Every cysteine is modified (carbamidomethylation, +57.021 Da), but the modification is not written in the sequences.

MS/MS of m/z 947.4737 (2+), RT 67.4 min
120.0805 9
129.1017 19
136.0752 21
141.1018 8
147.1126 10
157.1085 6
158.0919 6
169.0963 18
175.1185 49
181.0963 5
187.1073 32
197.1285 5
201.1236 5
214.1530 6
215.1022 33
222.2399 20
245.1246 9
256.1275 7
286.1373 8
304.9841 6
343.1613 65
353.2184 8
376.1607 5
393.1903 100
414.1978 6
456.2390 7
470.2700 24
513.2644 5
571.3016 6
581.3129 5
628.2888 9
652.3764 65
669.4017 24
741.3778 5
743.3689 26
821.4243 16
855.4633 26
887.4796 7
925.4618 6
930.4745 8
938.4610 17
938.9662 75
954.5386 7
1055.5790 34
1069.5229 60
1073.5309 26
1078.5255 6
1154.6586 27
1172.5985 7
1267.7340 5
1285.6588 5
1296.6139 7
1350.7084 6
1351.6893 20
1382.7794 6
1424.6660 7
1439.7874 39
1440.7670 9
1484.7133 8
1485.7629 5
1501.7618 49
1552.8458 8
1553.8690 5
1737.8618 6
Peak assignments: y1 at 175.1185 | y3 at 393.1903 | y7 at 821.4243 | y10 at 1078.5255 | y12 at 1296.6139 | y13 at 1424.6660 | y16 at 1737.8618 | b4 at 470.2700 | b8 at 887.4796 | b10 at 1073.5309 | b11 at 1172.5985 | b14 at 1501.7618 | y1-H2O at 157.1085 | y1-NH3 at 158.0919 | y2-NH3 at 245.1246 | y3-NH3 at 376.1607 | b5-NH3 at 581.3129 | b14-NH3 at 1484.7133 | precursor-H2O++ at 938.4610 | precursor-NH3++ at 938.9662 | int. GEV at 286.1373 | immonium F at 120.0805
Proposed sequence: RLAEQFAAGEVLTDMSR [0.99]
Elemental formula: C80H132N24O27S | Calculated monoisotopic mass: 1892.9414 Da | Mass error: -4.5 ppm | Explained intensity: 39% | Cleavages seen: 9 of 16 | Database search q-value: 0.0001 | Neutral mass: 1892.933 Da

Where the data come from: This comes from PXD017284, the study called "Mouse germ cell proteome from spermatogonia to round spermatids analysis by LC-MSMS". Source species: Mus musculus. Experimental condition: material: male germ cells; fraction: fraction 3. Cleavage enzyme: trypsin. Setup: Q Exactive HF, HCD.